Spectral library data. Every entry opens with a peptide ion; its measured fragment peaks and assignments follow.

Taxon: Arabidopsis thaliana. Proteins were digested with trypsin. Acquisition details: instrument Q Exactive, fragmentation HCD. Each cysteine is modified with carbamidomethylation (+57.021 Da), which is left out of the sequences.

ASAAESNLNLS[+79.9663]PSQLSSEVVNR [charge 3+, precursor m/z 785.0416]
167.082 8 int PS-H2O
173.129 5 int LS-CO
175.119 16 y1
185.093 4 int PS
200.139 5 int NL-CO
201.087 5 int AE
201.124 10 int LS
204.087 10
212.103 30 b3-H2O
215.139 5
226.236 6
226.251 70
228.135 7 int NL
230.113 14 b3
242.151 6 int QL
244.165 6
272.123 5 int AAE
273.156 4 a4
286.141 4
289.162 21 y2
297.156 5
301.151 15 b4
313.151 8 int PSQ
336.096 11
341.146 7
356.009 4
388.231 20 y3
402.198 4 a5
404.214 11
412.186 5 b5-H2O
430.193 10 b5
452.250 6 y8 2+
487.299 18 y4
495.256 4
507.272 6 y9-H2O 2+
588.261 6
596.306 5
608.322 18 y11 2+
608.823 19 y11 2+ isotope
616.344 29 y5
642.830 17 y12-H3PO4 2+
652.370 7
654.318 5
665.326 4
668.319 5
679.794 5
691.819 6 y12 2+
699.373 15 y13-H3PO4 2+
703.373 36 y6
710.870 6
718.385 9
724.524 8
725.369 4
727.331 7 b8-NH3
730.870 4
735.353 11
735.901 12
736.401 14
737.513 4
744.353 16 b8
746.376 6
746.709 10
752.377 17 precursor-H3PO4 3+
756.392 5 y14-H3PO4 2+
756.894 7 y14-H3PO4 2+ isotope
762.854 7
763.858 8
768.074 5
775.869 7
790.405 100 y7
805.390 5 y14 2+
805.888 5 y14 2+ isotope
812.938 8 y15-H3PO4 2+
855.456 5
903.491 44 y8
904.965 7
910.463 8
913.471 17 y17-H3PO4 2+
936.443 5
943.679 7
953.946 5 y17-NH3 2+
954.457 8 b10-NH3
968.208 5
969.490 9
971.481 13 b10
978.000 5 y18-H3PO4 2+
978.493 17
1005.005 8
1013.518 10
1023.480 6
1031.550 14 y9
1038.521 6
1040.510 16 b11-H3PO4
1118.578 12 y10
1215.633 15 y11
1216.700 13
1217.722 4
1304.565 5
1397.743 7 y13-H3PO4
1398.754 8 y13-H3PO4 isotope
Certainty: confident

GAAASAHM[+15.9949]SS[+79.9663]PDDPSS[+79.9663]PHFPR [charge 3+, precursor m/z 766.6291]
175.119 9 y1
200.103 32 b3
215.139 7
216.098 7
226.248 12
243.146 7 a4
244.093 15
271.140 10 b4
272.172 51 y2
304.140 6
327.180 36 y5 2+
328.114 9 int PDD
340.163 6 b5-H2O
357.177 9
358.175 5 b5
361.690 76 y6-H3PO4 2+
396.200 8
410.677 5 y6 2+
419.240 29 y3
444.728 48
453.733 20 y8-H3PO4 2+
502.242 11
502.721 92 y8 2+
511.246 4 y9-H3PO4 2+
538.273 6 a7
556.300 6 y4
560.235 28 y9 2+
566.269 11 b7
589.730 11
608.281 13
617.286 10 y11-H3PO4 2+
647.721 6 b13 2+
653.352 30 y5
666.275 23 y11 2+
674.310 4
685.279 6
689.304 14
695.307 23
701.311 13
706.631 12
712.638 6
712.971 9
713.305 16 b8
721.961 7
722.299 12
722.375 6 y6-H3PO4
723.943 6 y19 3+
727.965 100
733.969 59 precursor-H3PO4 3+
734.049 5
737.325 6
740.722 5
743.556 5
743.727 7
744.134 10
744.333 13
744.534 7
745.294 14 precursor-CH4SO 3+
750.371 6
760.617 9
760.702 5
760.953 13 precursor-NH3 3+
763.732 4
763.930 5
764.131 4
791.395 25
800.334 4 b9
805.359 6
841.878 5
851.348 7
869.357 30 b10-H3PO4
874.135 5
888.451 18
892.402 5
898.379 4
906.459 16 y8-H3PO4
907.382 6 y7
907.483 6
922.958 5
935.928 12
956.372 7
965.378 5 y17-H3PO4 2+
971.441 15
1004.436 27 y8
1013.851 5 b19 2+
1014.363 9 y17 2+
1024.304 5
1027.989 9
1049.890 4 y18 2+
1050.391 7 y18 2+ isotope
1063.421 5
1114.454 9
1115.436 6
1119.466 5 y9
1132.467 5
1178.454 16
1179.424 22 b12
1196.464 14 b13-H3PO4
1230.442 10 b13-CH4SO
1294.442 44 b13
Certainty: fairly confident

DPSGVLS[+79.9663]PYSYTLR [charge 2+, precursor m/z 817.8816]
152.056 17
169.097 5
175.119 22 y1
185.092 37 a2
200.103 9
201.123 8
213.087 22 b2
226.118 6 int SGV-H2O
226.243 61
226.259 15
244.129 8 int SGV
254.150 6
265.082 5
272.123 5 a3
282.108 14 b3-H2O
288.203 8 y2
291.164 5
294.873 5
298.173 6
300.118 22 b3
312.049 5
313.187 7
339.131 32 b4-H2O
341.181 10 int PSGV
347.170 12
349.356 4
357.141 45 b4
389.249 15 y3
410.201 6
418.689 5
428.214 49 a5
437.474 4
444.667 5
456.209 78 b5
484.740 7 y8-H3PO4 2+
491.675 5
523.280 6
525.226 7 y8-NH3 2+
541.286 25 y9-H3PO4 2+
552.312 14 y4
569.292 29 b6
586.286 5
590.274 9 y9 2+
595.297 6
619.332 12 y11-H3PO4 2+
638.315 29 b7-H3PO4
639.350 22 y5
644.284 10
662.847 11 y12-H3PO4 2+
668.386 5
668.821 8
711.369 8 y13-H3PO4 2+
711.875 9 y13-H3PO4 2+ isotope
712.332 10
713.979 6
717.818 10
744.810 5
746.332 6
759.366 7
759.883 15
760.373 26
760.864 10
761.263 6
767.935 6
768.448 21
768.885 86 precursor-H3PO4 2+
769.389 88 precursor-H3PO4 2+ isotope
769.875 6
777.890 6
781.250 6
784.723 7
798.415 6
800.353 6
802.406 10 y6
808.422 5
808.869 18 precursor-H2O 2+
814.256 6
863.230 5
899.462 100 y7
968.487 39 y8-H3PO4
978.502 6
1034.413 6
1048.454 11 y8-H2O
1049.443 7 y8-NH3
1066.458 34 y8
1081.567 98 y9-H3PO4
1128.420 5
1144.576 9
1145.304 5
1145.561 7
1179.413 5
1179.547 52 y9
1189.573 8
1229.516 5
1237.649 19 y11-H3PO4
1287.562 15
1324.684 13 y12-H3PO4
1325.703 6
1335.621 21 y11
1422.671 9 y12
Certainty: confident